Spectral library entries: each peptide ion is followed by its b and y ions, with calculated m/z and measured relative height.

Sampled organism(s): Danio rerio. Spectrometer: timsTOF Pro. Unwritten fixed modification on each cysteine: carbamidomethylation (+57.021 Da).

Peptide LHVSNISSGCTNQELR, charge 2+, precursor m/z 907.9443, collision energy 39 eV
251.150 | 86 b2
288.203 | 68 y2
350.219 | 63 b3
417.246 | 57 y3
437.251 | 34 b4
545.304 | 65 y4
551.294 | 43 b5
659.347 | 44 y5
664.378 | 46 b6
751.410 | 14 b7
760.395 | 100 y6
838.442 | 18 b8
920.425 | 23 y7
977.447 | 28 y8
1064.479 | 16 y9
1151.511 | 67 y10
1264.595 | 28 y11
1465.670 | 19 y13
1564.738 | 13 y14

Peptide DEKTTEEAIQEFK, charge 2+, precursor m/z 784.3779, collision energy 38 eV
294.181 | 100 y2
373.172 | 75 b3
423.224 | 25 y3
474.219 | 36 b4
551.282 | 9 y4
575.267 | 11 b5
664.366 | 22 y5
704.310 | 23 b6
735.404 | 39 y6
833.352 | 75 b7
864.446 | 33 y7
904.389 | 40 b8
993.489 | 12 y8
1017.474 | 14 b9
1094.536 | 38 y9
1145.532 | 10 b10
1195.584 | 17 y10

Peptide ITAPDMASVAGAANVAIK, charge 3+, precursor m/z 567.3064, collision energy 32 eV
215.139 | 64 b2
260.197 | 58 y2
286.176 | 81 b3
331.234 | 71 y3
343.713 | 95 y7++
372.224 | 100 y8++
383.229 | 34 b4
407.743 | 100 y9++
430.302 | 51 y4
457.277 | 22 y10++
498.256 | 59 b5
544.345 | 73 y5
615.382 | 71 y6
629.296 | 20 b6
659.345 | 15 y14++
686.420 | 41 y7
700.333 | 15 b7
707.872 | 54 y15++
743.441 | 20 y8
787.365 | 34 b8
814.478 | 17 y9
886.434 | 32 b9
913.547 | 68 y10
957.471 | 30 b10

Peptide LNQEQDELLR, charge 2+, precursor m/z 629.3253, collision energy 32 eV
228.134 | 11 b2
288.203 | 31 y2
356.193 | 26 b3
401.287 | 29 y3
485.235 | 9 b4
530.330 | 38 y4
613.294 | 20 b5
645.357 | 39 y5
728.321 | 5 b6
773.415 | 100 y6
857.364 | 27 b7
902.458 | 46 y7
970.448 | 5 b8
1030.516 | 30 y8
1144.559 | 16 y9

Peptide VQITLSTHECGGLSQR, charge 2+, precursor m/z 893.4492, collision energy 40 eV
228.134 | 100 b2
341.218 | 91 b3
390.210 | 91 y3
442.266 | 48 b4
503.294 | 63 y4
555.350 | 83 b5
560.315 | 43 y5
617.337 | 70 y6
642.382 | 41 b6
743.430 | 20 b7
777.367 | 74 y7
880.489 | 76 b8
906.410 | 65 y8
1009.531 | 19 b9
1144.516 | 44 y10
1169.562 | 35 b10
1231.548 | 19 y11

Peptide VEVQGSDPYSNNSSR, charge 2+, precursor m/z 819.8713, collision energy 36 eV
229.118 | 40 b2
262.151 | 20 y2
328.187 | 65 b3
349.183 | 36 y3
456.245 | 46 b4
463.226 | 40 y4
513.267 | 8 b5
577.269 | 28 y5
600.299 | 6 b6
664.301 | 40 y6
715.326 | 38 b7
812.378 | 23 b8
827.364 | 32 y7
924.417 | 100 y8
975.442 | 31 b9
1039.444 | 34 y9
1126.476 | 17 y10
1183.497 | 18 y11
1410.624 | 6 y13

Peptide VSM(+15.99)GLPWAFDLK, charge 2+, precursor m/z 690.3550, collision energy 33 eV
260.197 | 39 y2
334.143 | 59 b3
375.224 | 100 y3
391.165 | 64 b4
504.249 | 50 b5
522.292 | 67 y4
593.329 | 34 y5
601.301 | 63 b6
779.409 | 8 y6
787.381 | 18 b7
858.418 | 11 b8
876.461 | 32 y7
989.545 | 17 y8
1046.567 | 31 y9
1193.602 | 8 y10

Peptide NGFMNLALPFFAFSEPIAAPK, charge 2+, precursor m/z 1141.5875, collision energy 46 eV
244.166 | 24 y2
315.203 | 71 y3
319.140 | 24 b3
386.240 | 100 y4
450.181 | 52 b4
564.224 | 45 b5
596.377 | 27 y6
677.308 | 69 b6
725.419 | 26 y7
748.345 | 23 b7
812.451 | 22 y8
861.429 | 47 b8
959.520 | 10 y9
1030.557 | 33 y10
1105.550 | 26 b10
1421.746 | 53 y13
1470.724 | 10 b13

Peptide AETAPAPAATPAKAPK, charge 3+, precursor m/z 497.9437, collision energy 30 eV
201.087 | 8 b2
244.166 | 12 y2
302.135 | 8 b3
306.197 | 15 y6++
315.203 | 13 y3
356.721 | 9 y7++
373.172 | 4 b4
427.758 | 10 y9++
443.298 | 7 y4
470.225 | 8 b5
476.285 | 74 y10++
511.803 | 17 y11++
514.335 | 24 y5
541.262 | 17 b6
560.330 | 21 y12++
595.848 | 15 y13++
611.388 | 100 y6
638.314 | 4 b7
646.372 | 10 y14++
709.352 | 5 b8
712.435 | 11 y7
780.389 | 7 b9
783.472 | 15 y8
854.509 | 23 y9
951.562 | 17 y10
1022.599 | 11 y11
1119.652 | 6 y12

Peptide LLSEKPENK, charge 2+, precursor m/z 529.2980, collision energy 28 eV
443.250 | 38 b4
487.251 | 42 y4
615.346 | 47 y5
744.389 | 60 y6
797.440 | 91 b7
831.421 | 100 y7
911.483 | 19 b8
944.505 | 87 y8

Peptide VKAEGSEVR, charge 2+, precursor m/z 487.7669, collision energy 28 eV
228.171 | 6 b2
274.187 | 33 y2
299.208 | 14 b3
403.230 | 6 y3
485.272 | 3 b5
490.262 | 8 y4
547.283 | 91 y5
676.326 | 42 y6
701.346 | 6 b7
747.363 | 100 y7
875.458 | 12 y8

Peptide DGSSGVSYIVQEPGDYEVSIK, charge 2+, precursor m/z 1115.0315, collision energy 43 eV
260.088 | 32 b3
260.197 | 49 y2
347.120 | 24 b4
347.229 | 44 y3
404.141 | 24 b5
446.297 | 67 y4
503.210 | 100 b6
575.340 | 37 y5
590.242 | 39 b7
738.403 | 45 y6
753.305 | 44 b8
866.389 | 54 b9
910.452 | 30 y8
965.457 | 33 b10
1007.504 | 100 y9
1093.516 | 21 b11
1136.547 | 11 y10
1222.559 | 34 b12
1264.606 | 26 y11
1319.611 | 20 b13
1363.674 | 27 y12
1476.758 | 7 y13